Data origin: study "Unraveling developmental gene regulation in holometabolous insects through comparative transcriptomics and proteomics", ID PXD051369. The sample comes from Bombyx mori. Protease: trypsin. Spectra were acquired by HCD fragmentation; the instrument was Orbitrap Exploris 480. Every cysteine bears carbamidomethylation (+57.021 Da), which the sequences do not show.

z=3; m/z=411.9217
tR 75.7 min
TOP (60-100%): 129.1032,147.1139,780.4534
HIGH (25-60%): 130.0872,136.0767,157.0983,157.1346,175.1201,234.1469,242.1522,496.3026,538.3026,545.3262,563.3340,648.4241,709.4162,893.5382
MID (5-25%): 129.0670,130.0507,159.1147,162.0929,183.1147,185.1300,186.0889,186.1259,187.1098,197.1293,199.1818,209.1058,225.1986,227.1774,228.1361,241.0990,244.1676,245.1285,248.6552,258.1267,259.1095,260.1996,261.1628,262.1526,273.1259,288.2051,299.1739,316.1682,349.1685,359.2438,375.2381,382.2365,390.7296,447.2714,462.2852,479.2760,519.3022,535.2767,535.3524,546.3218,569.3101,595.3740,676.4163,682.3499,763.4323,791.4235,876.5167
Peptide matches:
#1 VGALLANVHALR, 99%
Formula: C55H96N18O14
Theoretical neutral mass: 1232.7353 Da
Explained intensity: 43%
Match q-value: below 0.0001
From protein: Dynactin subunit 2 (101735731, A0A8R1WKY0)
Order not fixed by the main ion series: V1-G2
Peaks accounted for: a2 at 129.1032, b2 at 157.0983, y1 at 175.1201, b3 at 228.1361, int GAL at 242.1522, y4²⁺ at 248.6552, y2 at 288.2051, int LAN at 299.1739, y3 at 359.2438, y7²⁺ at 390.7296, y8²⁺ at 447.2714, y4-NH3 at 479.2760, y4 at 496.3026, y5 at 595.3740, y6 at 709.4162, y7-NH3 at 763.4323, y7 at 780.4534, y8-NH3 at 876.5167, y8 at 893.5382